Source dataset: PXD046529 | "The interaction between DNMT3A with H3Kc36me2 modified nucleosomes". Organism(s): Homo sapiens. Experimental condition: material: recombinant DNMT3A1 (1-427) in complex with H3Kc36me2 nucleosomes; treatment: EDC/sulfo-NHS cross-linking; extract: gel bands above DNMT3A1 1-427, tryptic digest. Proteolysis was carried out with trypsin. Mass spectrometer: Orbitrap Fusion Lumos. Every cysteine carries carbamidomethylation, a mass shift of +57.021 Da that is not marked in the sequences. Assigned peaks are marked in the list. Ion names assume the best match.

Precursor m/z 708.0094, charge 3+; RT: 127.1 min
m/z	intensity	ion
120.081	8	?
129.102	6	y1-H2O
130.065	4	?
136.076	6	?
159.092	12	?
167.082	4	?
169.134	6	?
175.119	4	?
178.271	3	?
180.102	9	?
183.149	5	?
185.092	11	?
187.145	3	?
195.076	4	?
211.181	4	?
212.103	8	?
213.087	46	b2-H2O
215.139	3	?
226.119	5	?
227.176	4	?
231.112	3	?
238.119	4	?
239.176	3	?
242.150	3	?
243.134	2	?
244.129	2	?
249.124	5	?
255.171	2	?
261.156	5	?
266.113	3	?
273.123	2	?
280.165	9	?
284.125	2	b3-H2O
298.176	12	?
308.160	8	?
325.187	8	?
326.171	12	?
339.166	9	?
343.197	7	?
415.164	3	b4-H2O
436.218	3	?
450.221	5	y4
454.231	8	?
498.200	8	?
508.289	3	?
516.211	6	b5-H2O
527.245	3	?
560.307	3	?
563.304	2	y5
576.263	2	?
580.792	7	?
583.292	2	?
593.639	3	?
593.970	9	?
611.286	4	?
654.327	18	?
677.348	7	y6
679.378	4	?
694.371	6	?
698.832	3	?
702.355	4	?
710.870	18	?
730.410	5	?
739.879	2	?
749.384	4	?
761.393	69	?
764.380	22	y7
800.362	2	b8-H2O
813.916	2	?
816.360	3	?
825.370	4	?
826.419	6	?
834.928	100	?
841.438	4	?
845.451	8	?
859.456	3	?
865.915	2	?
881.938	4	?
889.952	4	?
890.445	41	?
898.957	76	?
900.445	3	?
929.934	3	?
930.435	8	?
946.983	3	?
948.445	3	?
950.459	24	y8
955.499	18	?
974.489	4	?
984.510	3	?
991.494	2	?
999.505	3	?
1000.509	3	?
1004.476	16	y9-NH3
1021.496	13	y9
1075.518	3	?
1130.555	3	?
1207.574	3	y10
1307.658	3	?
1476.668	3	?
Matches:
1. ETAMTINGPWAWSNIDTSK	90%
Modified residues: none
Bond coverage: 7 of 18
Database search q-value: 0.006
Protein match: Maltose/maltodextrin-binding periplasmic protein (malE, P0AEX9)
Residues: 247-265
Protein's organism: Escherichia coli
Neutral mass: 2121.006 Da
Specificity: one end was not made by the enzyme
Order not fixed by the main ion series: E1-P9, D16-K19